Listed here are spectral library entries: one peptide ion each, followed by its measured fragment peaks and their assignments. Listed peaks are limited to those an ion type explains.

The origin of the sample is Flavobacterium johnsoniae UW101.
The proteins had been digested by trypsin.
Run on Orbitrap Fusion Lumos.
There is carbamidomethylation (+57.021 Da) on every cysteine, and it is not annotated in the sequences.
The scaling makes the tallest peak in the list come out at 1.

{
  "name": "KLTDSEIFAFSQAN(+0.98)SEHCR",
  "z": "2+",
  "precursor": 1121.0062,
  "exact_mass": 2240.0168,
  "peaks": [[175.118, 0.07, "y1"], [214.190, 0.05, "a2"], [217.080, 0.08, "internal TD"], [224.174, 0.03, "b2-H2O"], [242.186, 0.06, "b2"], [330.164, 0.04, "internal LTD"], [335.149, 0.03, "y2"], [343.233, 0.04, "b3"], [433.155, 0.09, "internal TDSE"], [458.258, 0.11, "b4"], [472.205, 0.20, "y3"], [494.262, 0.04, "b9-H2O(2+)"], [601.248, 0.05, "y4"], [646.336, 0.05, "a6"], [656.321, 0.09, "b6-H2O"], [671.255, 0.08, "y5-NH3"], [674.332, 0.09, "b6"], [688.279, 1.00, "y5"], [759.420, 0.10, "a7"], [785.293, 0.06, "y6-H2O"], [786.286, 0.04, "y6-NH3"], [787.416, 0.10, "b7"], [803.305, 0.29, "y6"], [874.341, 0.17, "y7"], [934.478, 0.04, "b8"], [985.379, 0.05, "y8-NH3"], [1002.400, 0.07, "y8"], [1005.515, 0.06, "b9"], [1072.397, 0.04, "y9-NH3"], [1089.429, 0.23, "y9"], [1112.493, 0.05, "prec-NH3(2+)"], [1219.483, 0.06, "y10-NH3"], [1236.495, 0.28, "y10"], [1307.533, 0.32, "y11"], [1454.599, 0.35, "y12"], [1567.682, 0.14, "y13"], [1783.750, 0.05, "y15"]]
}
Match probability: 0.99

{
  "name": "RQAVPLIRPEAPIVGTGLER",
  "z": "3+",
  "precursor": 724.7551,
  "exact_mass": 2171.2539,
  "peaks": [[157.107, 0.36, "y1-H2O"], [175.118, 0.71, "y1"], [183.148, 0.12, "internal PL-CO"], [211.143, 0.11, "internal PL"], [227.101, 0.14, "internal PE"], [268.139, 0.11, "b2-NH3"], [287.134, 0.09, "y2-NH3"], [298.138, 0.11, "internal PEA"], [356.201, 0.09, "b3"], [427.276, 0.10, "a4"], [455.270, 0.43, "b4"], [457.238, 0.08, "y4-NH3"], [459.286, 0.12, "b8-NH3(2+)"], [467.799, 0.36, "b8(2+)"], [580.846, 0.34, "b10(2+)"], [616.363, 0.13, "b11(2+)"], [616.865, 0.15, "b11(2+) 13C"], [632.334, 0.25, "y6"], [637.410, 0.11, "a6"], [665.405, 0.39, "b6"], [719.080, 0.94, "prec-NH3(3+)"], [721.433, 0.26, "b13(2+)"], [721.933, 0.29, "b13(2+) 13C"], [731.400, 0.21, "y7"], [750.495, 0.13, "a7"], [770.965, 0.16, "b14(2+)"], [778.490, 0.26, "b7"], [799.477, 0.11, "b15(2+)"], [844.486, 0.13, "y8"], [859.497, 0.33, "y16(2+)"], [878.510, 0.27, "b17(2+)"], [917.561, 0.22, "b8-NH3"], [941.536, 0.80, "y9"], [944.549, 0.28, "y18(2+)"], [991.059, 0.14, "b19-NH3(2+)"], [999.575, 0.29, "b19(2+)"], [1000.070, 0.51, "y19-NH3(2+)"], [1008.577, 0.70, "y19(2+)"], [1012.573, 0.47, "y10"], [1141.615, 0.11, "y11"], [1214.694, 0.14, "b11-NH3"], [1238.665, 1.00, "y12"]]
}
Match probability: 0.99